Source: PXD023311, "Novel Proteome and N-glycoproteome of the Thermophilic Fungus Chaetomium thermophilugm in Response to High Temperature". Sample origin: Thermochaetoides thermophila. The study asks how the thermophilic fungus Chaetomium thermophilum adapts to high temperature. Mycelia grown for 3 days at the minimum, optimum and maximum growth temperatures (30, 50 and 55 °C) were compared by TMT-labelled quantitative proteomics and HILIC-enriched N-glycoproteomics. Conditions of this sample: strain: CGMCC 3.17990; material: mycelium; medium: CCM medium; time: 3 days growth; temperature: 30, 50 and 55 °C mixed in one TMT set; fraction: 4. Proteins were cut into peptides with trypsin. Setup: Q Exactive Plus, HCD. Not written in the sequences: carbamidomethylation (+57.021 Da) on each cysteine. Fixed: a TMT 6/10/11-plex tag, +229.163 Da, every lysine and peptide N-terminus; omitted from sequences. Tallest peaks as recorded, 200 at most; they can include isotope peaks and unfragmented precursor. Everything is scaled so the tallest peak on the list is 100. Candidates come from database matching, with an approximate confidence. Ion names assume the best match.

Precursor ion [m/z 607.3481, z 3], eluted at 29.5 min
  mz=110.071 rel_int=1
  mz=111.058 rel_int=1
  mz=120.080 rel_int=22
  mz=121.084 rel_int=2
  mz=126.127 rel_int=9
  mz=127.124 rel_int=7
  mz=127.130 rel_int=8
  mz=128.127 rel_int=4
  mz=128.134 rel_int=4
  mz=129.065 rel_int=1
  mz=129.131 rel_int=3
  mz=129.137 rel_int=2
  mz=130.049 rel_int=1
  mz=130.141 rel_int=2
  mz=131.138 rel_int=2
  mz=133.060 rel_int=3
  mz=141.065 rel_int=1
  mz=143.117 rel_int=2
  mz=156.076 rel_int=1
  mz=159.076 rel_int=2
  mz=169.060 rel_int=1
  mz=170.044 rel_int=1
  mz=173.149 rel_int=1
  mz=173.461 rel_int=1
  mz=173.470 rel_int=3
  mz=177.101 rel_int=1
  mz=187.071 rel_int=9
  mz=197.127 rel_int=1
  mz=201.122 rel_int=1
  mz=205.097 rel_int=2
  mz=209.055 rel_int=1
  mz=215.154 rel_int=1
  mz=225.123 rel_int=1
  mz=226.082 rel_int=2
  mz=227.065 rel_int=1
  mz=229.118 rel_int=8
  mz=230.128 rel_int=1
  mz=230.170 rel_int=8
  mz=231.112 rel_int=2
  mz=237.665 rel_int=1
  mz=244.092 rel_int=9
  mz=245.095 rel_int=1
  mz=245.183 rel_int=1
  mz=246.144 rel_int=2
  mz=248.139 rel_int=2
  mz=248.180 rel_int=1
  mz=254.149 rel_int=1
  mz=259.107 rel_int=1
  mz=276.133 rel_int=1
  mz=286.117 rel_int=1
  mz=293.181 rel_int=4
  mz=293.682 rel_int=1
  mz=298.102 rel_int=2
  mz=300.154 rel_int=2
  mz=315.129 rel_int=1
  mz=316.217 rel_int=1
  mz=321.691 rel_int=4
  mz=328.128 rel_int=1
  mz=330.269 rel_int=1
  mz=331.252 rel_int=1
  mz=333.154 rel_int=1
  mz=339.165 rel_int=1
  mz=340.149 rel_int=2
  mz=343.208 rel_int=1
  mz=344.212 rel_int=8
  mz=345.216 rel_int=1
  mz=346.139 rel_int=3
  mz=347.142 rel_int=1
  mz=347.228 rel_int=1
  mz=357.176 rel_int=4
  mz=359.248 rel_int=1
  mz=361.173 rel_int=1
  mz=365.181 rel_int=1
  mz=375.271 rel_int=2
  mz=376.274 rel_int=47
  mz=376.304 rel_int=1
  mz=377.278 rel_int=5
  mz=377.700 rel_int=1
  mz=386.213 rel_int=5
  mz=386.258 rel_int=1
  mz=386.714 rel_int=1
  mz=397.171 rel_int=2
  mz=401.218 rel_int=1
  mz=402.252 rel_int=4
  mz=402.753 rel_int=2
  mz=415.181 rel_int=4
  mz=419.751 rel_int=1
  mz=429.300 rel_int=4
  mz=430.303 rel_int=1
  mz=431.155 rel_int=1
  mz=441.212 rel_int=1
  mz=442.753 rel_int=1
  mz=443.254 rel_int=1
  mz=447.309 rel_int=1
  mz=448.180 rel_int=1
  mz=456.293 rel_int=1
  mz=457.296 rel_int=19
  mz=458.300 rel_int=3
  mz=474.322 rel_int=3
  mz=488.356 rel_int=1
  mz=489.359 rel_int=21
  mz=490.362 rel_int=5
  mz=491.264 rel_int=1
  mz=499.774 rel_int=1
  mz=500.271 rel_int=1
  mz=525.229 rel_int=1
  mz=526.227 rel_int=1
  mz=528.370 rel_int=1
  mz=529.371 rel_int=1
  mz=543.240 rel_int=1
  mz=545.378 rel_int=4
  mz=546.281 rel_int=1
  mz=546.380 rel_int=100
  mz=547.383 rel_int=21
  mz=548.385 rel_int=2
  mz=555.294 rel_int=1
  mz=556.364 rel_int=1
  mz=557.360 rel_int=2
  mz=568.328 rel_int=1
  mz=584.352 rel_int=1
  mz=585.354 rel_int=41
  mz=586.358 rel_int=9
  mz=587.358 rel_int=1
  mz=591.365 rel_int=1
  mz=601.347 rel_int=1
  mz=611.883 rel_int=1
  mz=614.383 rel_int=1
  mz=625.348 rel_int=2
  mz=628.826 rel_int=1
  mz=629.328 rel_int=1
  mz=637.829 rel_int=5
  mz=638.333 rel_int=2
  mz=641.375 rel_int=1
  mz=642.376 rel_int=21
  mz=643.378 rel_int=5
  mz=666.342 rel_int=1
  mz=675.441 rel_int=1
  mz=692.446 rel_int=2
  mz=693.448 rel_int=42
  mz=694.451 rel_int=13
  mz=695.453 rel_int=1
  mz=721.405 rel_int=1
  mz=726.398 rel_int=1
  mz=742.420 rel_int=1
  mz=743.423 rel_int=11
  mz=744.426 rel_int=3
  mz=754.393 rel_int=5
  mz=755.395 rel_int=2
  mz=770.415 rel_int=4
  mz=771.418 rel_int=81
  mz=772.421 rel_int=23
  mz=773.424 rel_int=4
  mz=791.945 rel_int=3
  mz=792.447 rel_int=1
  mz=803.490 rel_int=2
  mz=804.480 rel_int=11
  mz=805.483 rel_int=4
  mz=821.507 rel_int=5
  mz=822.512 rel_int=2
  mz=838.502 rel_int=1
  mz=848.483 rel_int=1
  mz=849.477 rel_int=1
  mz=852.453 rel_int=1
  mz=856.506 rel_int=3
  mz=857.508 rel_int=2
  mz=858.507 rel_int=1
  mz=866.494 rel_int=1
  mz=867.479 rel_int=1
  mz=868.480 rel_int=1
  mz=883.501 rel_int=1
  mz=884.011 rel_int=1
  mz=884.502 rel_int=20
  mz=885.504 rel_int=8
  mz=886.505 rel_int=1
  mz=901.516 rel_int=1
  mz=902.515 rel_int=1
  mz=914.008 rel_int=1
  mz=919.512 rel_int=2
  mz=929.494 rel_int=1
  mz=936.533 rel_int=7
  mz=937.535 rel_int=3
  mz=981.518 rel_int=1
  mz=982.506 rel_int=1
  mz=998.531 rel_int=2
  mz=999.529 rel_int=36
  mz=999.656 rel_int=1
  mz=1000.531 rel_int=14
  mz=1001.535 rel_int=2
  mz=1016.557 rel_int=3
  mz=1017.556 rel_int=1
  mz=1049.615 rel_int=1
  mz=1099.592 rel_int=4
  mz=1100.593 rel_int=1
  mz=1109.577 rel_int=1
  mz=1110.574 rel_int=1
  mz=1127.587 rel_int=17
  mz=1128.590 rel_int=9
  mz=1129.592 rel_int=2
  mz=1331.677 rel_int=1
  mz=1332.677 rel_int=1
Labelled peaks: 376.274 y1 +K, 489.359 y2 +L, 245.183 y2 2+, 546.380 y3 +G, 693.448 y4 +F, 347.228 y4 2+, 821.507 y5 +Q, 936.533 y6 +D, 1049.615 y7 +L, 344.212 b1 +N, 457.296 b2 +I, 585.354 b3 +Q, 642.376 b4 +G, 771.418 b5 +E, 884.502 b6 +L, 999.529 b7 +D, 1127.587 b8 +Q, 1331.677 b10 +FG, 359.248 y1-NH3, 528.370 y3-H2O, 675.441 y4-H2O, 804.480 y5-NH3, 919.512 y6-NH3, 568.328 b3-NH3, 625.348 b4-NH3, 754.393 b5-NH3, 866.494 b6-H2O, 867.479 b6-NH3, 981.518 b7-H2O, 982.506 b7-NH3, 1109.577 b8-H2O, 316.217 a1, 429.300 a2, 557.360 a3, 614.383 a4, 743.423 a5, 856.506 a6, 1099.592 a8, 601.347 precursor-H2O 3+, 159.076 internal GE-CO, 169.060 internal GE-H2O, 177.101 internal FG-CO, 187.071 internal GE, 201.122 internal LD-CO, 205.097 internal FG, 229.118 internal LD, 244.092 internal DQ, 248.139 internal QF-CO, 276.133 internal QF, 300.154 internal GEL, 315.129 internal QGE, 333.154 internal QFG, 357.176 internal LDQ, 415.181 internal GELD, 448.180 internal DQFG, 120.080 imm. F, 230.170 cleaved tag, 126.127 tag reporter, 127.124 tag reporter, 127.130 tag reporter, 128.127 tag reporter, 128.134 tag reporter, 129.131 tag reporter, 129.137 tag reporter, 130.141 tag reporter, 131.138 tag reporter, 121.084 imm. F iso1, 245.095 internal DQ iso1, 345.216 b1 iso1, 377.278 y1 iso1, 430.303 a2 iso1, 458.300 b2 iso1, 490.362 y2 iso1, 529.371 y3-H2O iso1, 547.383 y3 iso1, 548.385 y3 iso2, 586.358 b3 iso1, 587.358 b3 iso2, 643.378 b4 iso1, 694.451 y4 iso1, 695.453 y4 iso2, 744.426 a5 iso1, 755.395 b5-NH3 iso1, 772.421 b5 iso1, 773.424 b5 iso2, 805.483 y5-NH3 iso1, 822.512 y5 iso1, 857.508 a6 iso1, 858.507 a6 iso2, 868.480 b6-NH3 iso1, 885.504 b6 iso1, 886.505 b6 iso2, 937.535 y6 iso1, 1000.531 b7 iso1, 1001.535 b7 iso2, 1100.593 a8 iso1, 1110.574 b8-H2O iso1, 1128.590 b8 iso1, 1129.592 b8 iso2, 1332.677 b10 iso1
Hits:
1) NIQGELDQFGLK: 0.99
Chemical formula: C76[13C]8H136N18[15N]2O24
Calculated mass: 1819.0245 Da
Mass error: -1.1 ppm
Matched intensity: 86%
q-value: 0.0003
Observed mass: 1819.022 Da